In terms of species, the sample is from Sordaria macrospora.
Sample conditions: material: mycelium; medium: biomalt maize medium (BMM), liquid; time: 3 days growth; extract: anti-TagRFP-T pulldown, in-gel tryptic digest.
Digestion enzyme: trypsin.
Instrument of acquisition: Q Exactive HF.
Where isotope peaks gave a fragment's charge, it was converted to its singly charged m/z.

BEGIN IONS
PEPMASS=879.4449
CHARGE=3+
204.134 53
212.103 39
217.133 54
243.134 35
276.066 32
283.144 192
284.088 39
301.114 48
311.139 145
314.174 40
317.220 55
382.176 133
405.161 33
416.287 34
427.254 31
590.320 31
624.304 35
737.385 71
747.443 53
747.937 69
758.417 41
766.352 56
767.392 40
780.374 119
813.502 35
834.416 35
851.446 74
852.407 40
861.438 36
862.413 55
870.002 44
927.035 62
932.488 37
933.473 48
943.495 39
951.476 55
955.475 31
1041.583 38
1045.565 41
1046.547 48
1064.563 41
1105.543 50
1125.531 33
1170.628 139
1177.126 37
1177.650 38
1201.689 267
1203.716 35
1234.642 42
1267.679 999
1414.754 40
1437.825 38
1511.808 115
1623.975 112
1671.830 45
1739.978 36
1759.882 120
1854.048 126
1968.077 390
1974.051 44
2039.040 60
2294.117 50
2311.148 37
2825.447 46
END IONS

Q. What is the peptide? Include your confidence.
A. FYALELIDC[Carbamidomethyl]PFPPSNYGHVVIGK
Est. probability: 99%

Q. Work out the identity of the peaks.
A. 204.134 [y(2)], 243.134 [int LE], 276.066 [int DC[Carbamidomethyl]], 283.144 [a(2)], 311.139 [b(2)], 314.174 [int ALE], 317.220 [y(3)], 382.176 [b(3)], 405.161 [int C[Carbamidomethyl]PF], 416.287 [y(4)], 427.254 [int ALEL], 624.304 [b(5)], 737.385 [b(6)], 1125.531 [b(9)], 1170.628 [y(11)], 1267.679 [y(12)], 1414.754 [y(13)], 1511.808 [y(14)], 1671.830 [y(15)]

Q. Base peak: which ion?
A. m/z 1267.679: y(12), the last 12 residues (PPSNYGHVVIGK), charge 1+.

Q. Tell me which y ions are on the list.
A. y2, y3, y4, y11, y12, y13, y14 and y15.

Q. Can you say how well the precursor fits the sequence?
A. Taking 879.4454 as the calculated m/z, the error equals -0.6 ppm.

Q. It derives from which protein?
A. Squalene monooxygenase (SMACR_00934, A0A8S8ZTE7), residues 243 to 265.